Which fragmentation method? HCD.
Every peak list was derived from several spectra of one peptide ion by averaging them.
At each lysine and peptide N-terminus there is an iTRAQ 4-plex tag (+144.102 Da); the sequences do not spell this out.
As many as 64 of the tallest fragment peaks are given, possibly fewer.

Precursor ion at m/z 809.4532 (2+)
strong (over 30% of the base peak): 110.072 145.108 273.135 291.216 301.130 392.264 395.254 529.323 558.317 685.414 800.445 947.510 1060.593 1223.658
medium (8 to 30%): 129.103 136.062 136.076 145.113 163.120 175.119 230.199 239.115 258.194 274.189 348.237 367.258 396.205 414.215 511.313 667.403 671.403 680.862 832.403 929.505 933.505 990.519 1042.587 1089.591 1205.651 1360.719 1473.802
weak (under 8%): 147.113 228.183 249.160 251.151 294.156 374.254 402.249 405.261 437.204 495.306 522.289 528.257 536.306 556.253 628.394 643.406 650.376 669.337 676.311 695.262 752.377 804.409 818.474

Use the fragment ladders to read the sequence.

A precursor at m/z 809.4532 with charge 2+ means a neutral mass of 1616.892 Da.

y series, read from the C-terminus, starting from water plus a proton (19.018):
y1 291.216: +272.198 = K(+144.10)
y2 392.264: +101.048 = T
y3 529.323: +137.059 = H
y4 628.394: +99.071 = V
y5 685.414: +57.020 = G
y6 800.445: +115.031 = D
y7 947.510: +147.065 = F
y8 1060.593: +113.083 = L/I
y9 1223.658: +163.065 = Y
y10 1360.719: +137.061 = H
Delta (MH+ - last y): 257.18 = L/I with the terminal +144.10

The b series goes from the N-terminus, and its starting value is a proton (1.007):
b1 258.194: +257.187 = L/I with the terminal +144.10
b2 395.254: +137.060 = H
b3 558.317: +163.063 = Y
b4 671.403: +113.086 = L/I
b5 818.474: +147.071 = F
b6 933.505: +115.031 = D
b7 990.519: +57.014 = G
b8 1089.591: +99.072 = V
Step from the last b ion to MH+ less water: 510.30 = a gap of unknown composition

The assignment is LHYIFDGVHTK, and calculation gives its mass as 1616.892 Da. The masses do not tell L from I, so that choice is not read from the ladders.

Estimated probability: 0.99
Fragment ions: 110.072 [Imm-H], 136.076 [Imm-Y], 145.108 [cleaved tag], 230.199 [a1], 239.115 [HT internal], 258.194 [b1], 273.135 [HY-CO internal], 274.189 [y1-NH3], 291.216 [y1], 294.156 [GVH internal], 301.130 [HY internal], 367.258 [a2], 374.254 [y2-H2O], 392.264 [y2], 395.254 [b2], 414.215 [HYI internal], 511.313 [y3-H2O], 522.289 [y8-NH3^2], 529.323 [y3], 558.317 [b3], 628.394 [y4], 643.406 [a4], 667.403 [y5-H2O], 671.403 [b4], 680.862 [y10^2], 685.414 [y5], 800.445 [y6], 818.474 [b5], 929.505 [y7-H2O], 933.505 [b6], 947.510 [y7], 990.519 [b7], 1042.587 [y8-H2O], 1060.593 [y8], 1089.591 [b8], 1205.651 [y9-H2O], 1223.658 [y9], 1360.719 [y10]